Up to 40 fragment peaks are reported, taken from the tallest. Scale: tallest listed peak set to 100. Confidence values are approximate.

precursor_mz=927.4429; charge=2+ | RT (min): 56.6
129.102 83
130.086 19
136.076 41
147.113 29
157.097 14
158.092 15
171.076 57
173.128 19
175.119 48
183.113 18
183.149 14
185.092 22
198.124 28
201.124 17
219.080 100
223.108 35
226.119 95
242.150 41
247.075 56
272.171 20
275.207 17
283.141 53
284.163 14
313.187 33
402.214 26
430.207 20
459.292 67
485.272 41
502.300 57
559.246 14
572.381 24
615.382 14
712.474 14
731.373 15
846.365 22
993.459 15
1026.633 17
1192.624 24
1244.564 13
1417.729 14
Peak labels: -
Suggested sequence: none found
Measured neutral mass: 1852.871 Da

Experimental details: Proteolysis was carried out with trypsin. Precursor fragmentation: HCD.